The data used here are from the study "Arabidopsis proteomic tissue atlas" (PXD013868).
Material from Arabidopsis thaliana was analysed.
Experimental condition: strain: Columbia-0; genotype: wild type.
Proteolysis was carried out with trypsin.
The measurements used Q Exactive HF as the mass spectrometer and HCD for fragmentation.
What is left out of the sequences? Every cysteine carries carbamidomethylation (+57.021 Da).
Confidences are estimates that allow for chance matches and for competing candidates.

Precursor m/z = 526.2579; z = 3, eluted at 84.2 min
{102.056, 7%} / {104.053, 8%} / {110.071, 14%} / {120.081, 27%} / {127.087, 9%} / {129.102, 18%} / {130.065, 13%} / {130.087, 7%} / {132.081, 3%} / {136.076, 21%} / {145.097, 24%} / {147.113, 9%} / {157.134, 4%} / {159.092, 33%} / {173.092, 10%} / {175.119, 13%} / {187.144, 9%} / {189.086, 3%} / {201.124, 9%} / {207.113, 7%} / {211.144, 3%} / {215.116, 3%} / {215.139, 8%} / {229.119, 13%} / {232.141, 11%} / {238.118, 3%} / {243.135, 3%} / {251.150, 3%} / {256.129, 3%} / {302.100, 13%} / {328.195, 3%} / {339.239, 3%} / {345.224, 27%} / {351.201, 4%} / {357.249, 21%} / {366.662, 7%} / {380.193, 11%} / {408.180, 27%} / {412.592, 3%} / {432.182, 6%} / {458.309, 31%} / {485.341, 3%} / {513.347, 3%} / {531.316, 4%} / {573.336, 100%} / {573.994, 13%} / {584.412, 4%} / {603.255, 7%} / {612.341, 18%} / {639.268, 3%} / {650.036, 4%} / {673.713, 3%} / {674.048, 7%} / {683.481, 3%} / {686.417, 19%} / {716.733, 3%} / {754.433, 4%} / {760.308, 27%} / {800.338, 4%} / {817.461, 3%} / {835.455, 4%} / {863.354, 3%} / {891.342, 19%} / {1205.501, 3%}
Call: LEHYGCMIDLLGR 45%; alternatively IEHYGCMLDLIGR 45%; alternatively IEHYGCMIDLLGR 10%
These differ only by I and L, which have the same mass.
Measured neutral mass: 1575.752 Da
Ions assigned (first sequence): immonium E (102.06), immonium M (104.05), immonium H (110.07), immonium Y (136.08), y1 (175.12), int. ID-CO (201.12), y2-NH3 (215.12), a2 (215.14), int. ID (229.12), y2 (232.14), b2 (243.14), y3-NH3 (328.20), y3 (345.22), b3 (380.19), y4 (458.31), y5 (573.34), y6 (686.42), b6 (760.31), y7 (817.46), a7 (863.35), b7 (891.34)